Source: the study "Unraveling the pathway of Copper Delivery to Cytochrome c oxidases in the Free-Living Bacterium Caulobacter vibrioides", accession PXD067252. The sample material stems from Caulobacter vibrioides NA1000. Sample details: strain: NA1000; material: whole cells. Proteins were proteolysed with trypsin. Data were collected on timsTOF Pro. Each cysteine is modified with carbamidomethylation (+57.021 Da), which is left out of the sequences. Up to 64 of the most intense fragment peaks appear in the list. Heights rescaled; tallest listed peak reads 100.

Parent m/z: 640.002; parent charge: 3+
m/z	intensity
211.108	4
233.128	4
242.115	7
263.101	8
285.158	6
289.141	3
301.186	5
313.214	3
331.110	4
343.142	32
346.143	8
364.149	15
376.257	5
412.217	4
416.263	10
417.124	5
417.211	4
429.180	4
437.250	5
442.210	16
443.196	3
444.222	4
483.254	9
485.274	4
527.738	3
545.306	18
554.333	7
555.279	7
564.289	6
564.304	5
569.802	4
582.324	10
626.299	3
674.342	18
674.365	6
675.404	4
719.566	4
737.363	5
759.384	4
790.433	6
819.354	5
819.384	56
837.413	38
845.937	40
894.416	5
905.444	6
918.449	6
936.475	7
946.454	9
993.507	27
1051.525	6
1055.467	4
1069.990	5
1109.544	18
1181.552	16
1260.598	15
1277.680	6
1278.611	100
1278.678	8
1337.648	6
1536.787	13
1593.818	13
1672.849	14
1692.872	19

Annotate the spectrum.
376.257 (y3), 675.404 (y6), 790.433 (y7), 905.444 (y8), 1109.544 (y10), 555.279 (y10++), 1536.787 (y15), 1593.818 (y16), 845.937 (y17++), 564.289 (y17+++), 582.324 (b6), 444.222 (y8-H2O++), 1672.849 (y17-H2O), 837.413 (y17-NH3++), 211.108 (b2-NH3), 564.304 (b6-H2O), 554.333 (a6), 242.115 (internal-PGS), 285.158 (internal-GAVG), 412.217 (internal-PGSLG), 417.124 (internal-DDEG), 483.254 (internal-PGSLGA)

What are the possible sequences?
VQPGSLGAVGFDDEGIKTK
ID confidence: 0.99